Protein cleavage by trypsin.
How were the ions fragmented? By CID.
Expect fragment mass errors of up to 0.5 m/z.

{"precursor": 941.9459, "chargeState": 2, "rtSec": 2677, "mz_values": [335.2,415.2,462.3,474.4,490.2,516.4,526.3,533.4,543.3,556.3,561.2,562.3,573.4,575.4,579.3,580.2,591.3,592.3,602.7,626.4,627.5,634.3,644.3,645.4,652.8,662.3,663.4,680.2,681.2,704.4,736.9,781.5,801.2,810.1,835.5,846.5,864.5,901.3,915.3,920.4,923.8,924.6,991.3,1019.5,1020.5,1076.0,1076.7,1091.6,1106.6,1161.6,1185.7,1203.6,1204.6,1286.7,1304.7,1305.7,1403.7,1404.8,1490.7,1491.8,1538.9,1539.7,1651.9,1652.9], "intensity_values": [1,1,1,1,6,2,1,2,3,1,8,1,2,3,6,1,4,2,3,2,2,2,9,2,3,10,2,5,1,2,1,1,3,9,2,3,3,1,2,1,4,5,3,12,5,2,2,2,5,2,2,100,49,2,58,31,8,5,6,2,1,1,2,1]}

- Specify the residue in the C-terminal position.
  Arginine, written R.

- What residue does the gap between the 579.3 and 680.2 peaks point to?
  The residue mass of threonine (T) is 101.0, which matches the gap of 100.9.

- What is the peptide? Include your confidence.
  1. TYGASVTPSPSMETEIGR | 99%

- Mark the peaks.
  462.3: b5-H2O
561.2: b6-H2O
562.3: b6-H2O iso1
575.4: y5
579.3: b6
580.2: b6 iso1
644.3: y12-H2O²⁺ or y12-NH3²⁺
662.3: b7-H2O
663.4: b7-H2O iso1
680.2: b7
681.2: b7 iso1
704.4: y6
810.1: y16²⁺
835.5: y7
846.5: b9-H2O
864.5: b9
1019.5: y9
1106.6: y10
1161.6: b12-H2O
1203.6: y11
1204.6: y11 iso1
1304.7: y12
1305.7: y12 iso1
1403.7: y13
1404.8: y13 iso1
1490.7: y14
1491.8: y14 iso1
1651.9: b16
1652.9: b16 iso1

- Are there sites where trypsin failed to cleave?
  Zero.

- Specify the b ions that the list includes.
  b6, b7, b9 and b16.

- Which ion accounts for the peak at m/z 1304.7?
  Identity of m/z 1304.7: y12 - the last 12 residues (TPSPSMETEIGR), charge 1+.

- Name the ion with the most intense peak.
  The peak at m/z 1203.6 is the ion y11, which here means the last 11 residues (PSPSMETEIGR), charge 1+.